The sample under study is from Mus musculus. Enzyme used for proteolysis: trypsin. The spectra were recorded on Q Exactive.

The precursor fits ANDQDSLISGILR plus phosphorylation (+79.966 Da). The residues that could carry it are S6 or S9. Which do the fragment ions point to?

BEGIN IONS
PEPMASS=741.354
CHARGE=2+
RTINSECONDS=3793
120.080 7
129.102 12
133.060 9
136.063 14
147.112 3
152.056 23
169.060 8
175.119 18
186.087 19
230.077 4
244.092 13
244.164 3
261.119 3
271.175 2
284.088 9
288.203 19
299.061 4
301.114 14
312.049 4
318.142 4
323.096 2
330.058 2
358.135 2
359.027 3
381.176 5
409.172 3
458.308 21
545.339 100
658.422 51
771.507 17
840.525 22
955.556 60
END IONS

The modification resides on S6; written in full, ANDQDS(ph)LISGILR. Compatible with y5 at 545.339, y6 at 658.422 and y7 at 771.507: S6. Not compatible: S9.

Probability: 99%
Identified fragments:
b2-NH3	169.06
y1	175.12
b2	186.09
int. ND	230.08
int. DQ	244.09
y2-NH3	271.18
b3-NH3	284.09
y2	288.20
b3	301.11
int. NDQ	358.14
y4	458.31
y5	545.34
y6	658.42
y7	771.51
y8-H3PO4	840.53
y9-H3PO4	955.56